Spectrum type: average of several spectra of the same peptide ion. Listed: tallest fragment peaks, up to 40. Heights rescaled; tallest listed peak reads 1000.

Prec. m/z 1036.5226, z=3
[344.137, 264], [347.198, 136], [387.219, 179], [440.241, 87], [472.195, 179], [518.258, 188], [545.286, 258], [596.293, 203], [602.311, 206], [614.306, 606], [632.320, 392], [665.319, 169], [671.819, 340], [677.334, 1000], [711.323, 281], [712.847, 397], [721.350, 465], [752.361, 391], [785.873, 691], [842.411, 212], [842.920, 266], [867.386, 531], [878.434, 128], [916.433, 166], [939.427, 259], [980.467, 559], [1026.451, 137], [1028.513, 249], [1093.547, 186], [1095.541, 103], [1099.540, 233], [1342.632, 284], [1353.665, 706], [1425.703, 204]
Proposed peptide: ITATASSPADLAGADVELAPYLLDSFGNATR
Posterior probability: 99%
Elemental formula: C136H215N35O48; Bond coverage: 15 of 30; Residues whose order the peaks leave open: I1-T4, A5-S6, P8-L11, G13-D15, V16-L18, P20-Y21, G27-N28, A29-R31
What each peak is: 347.198 y3+, 518.258 y5+, 665.319 y6+, 752.361 y7+, 867.386 y8+, 980.467 y9+, 1093.547 y10+, 1353.665 y12+, 677.334 y12++, 712.847 y13++, 387.219 b4+, 545.286 b6+, 632.320 b7+, 1028.513 b11+, 1099.540 b12+, 1342.632 b15+, 440.241 b5-H2O+, 614.306 b7-H2O+, 344.137 internal DVE, 602.311 internal PYLLD

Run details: The sample was taken from Zea mays. Precursors were fragmented using CID.